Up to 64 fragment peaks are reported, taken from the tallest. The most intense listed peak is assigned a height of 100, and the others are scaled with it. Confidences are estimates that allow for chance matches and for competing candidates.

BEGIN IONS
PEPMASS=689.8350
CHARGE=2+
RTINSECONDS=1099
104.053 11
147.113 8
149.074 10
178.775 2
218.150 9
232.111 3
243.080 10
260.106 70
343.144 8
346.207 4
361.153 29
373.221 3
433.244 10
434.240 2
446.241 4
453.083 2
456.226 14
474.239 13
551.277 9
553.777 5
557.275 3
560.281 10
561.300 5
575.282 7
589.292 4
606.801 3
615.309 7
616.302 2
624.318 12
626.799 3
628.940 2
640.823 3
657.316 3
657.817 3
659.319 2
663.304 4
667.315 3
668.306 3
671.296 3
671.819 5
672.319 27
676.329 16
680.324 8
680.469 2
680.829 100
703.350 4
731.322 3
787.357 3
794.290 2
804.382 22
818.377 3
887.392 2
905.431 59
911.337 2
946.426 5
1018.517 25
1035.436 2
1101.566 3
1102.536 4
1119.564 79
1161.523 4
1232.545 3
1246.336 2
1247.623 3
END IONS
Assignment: MQTLTQDQSQAK
How sure: 99%
Alternatives: none found
Molecular formula: C55H95N17O22S
Theoretical neutral mass: 1377.6558 Da
Precursor mass error: -0.3 ppm
Explained intensity: 83%
Neutral mass: 1377.655 Da
Peak identities: 680.829 p-H2O(2+) | 1119.564 y10 | 260.106 b2 | 905.431 y8 | 361.153 b3 | 1018.517 y9 | 804.382 y7 | 676.329 y6 | 456.226 b4-H2O | 474.239 b4 | 624.318 y11(2+) | 104.053 imm. M | 560.281 y10(2+) | 433.244 y4 | 243.080 b2-NH3 | 218.150 y2 | 551.277 y10-H2O(2+) | 343.144 b3-H2O | 147.113 y1 | 575.282 b5 | 615.309 y11-H2O(2+) | 561.300 y5 | 946.426 b8 | 1161.523 b10 | 346.207 y3 | 703.350 b6 | 1102.536 y10-NH3 | 446.241 a4 | 818.377 b7 | 557.275 b5-H2O | 1232.545 b11 | 1247.623 y11 | 232.111 a2 | 787.357 y7-NH3 | 1101.566 y10-H2O

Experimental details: Conditions of this sample: run type: standard. Spectra were acquired by HCD fragmentation. These are synthetic peptides, not a digest.